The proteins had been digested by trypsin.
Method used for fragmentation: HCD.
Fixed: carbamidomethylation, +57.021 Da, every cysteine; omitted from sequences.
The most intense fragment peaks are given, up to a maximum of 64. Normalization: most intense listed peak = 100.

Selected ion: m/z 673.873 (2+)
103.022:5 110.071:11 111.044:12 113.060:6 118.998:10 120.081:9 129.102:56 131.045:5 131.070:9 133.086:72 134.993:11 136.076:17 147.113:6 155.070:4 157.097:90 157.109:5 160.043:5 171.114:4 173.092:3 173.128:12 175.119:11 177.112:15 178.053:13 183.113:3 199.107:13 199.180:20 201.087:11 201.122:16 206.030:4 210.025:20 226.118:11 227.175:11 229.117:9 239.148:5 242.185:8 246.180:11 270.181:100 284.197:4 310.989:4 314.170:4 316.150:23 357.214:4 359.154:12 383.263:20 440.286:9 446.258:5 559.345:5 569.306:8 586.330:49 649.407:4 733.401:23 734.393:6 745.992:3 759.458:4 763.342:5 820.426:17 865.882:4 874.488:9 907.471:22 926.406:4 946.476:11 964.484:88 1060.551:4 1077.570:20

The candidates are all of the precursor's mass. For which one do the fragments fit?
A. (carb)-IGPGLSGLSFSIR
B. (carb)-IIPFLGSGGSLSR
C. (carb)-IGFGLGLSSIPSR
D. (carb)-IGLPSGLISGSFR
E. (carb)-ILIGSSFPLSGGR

E fits best. Per candidate, the matched b and y ions number 2 for A, 4 for B, 2 for C, 2 for D and 10 for E.

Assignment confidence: confident, 99%
Ions assigned: 120.081 is F immonium, 129.102 is a1, 157.097 is b1, 157.109 is y1-H2O, 171.114 is internal-IG, 173.128 is internal-LS-CO, 175.119 is y1, 183.113 is internal-LS-H2O, 199.180 is internal-LI-CO, 201.122 is internal-LS, 227.175 is internal-LI, 242.185 is a2, 270.181 is b2, 284.197 is internal-LIG, 383.263 is b3, 440.286 is b4, 569.306 is y6-NH3, 586.330 is y6, 733.401 is y7, 820.426 is y8, 946.476 is y10-H2O, 964.484 is y10, 1077.570 is y11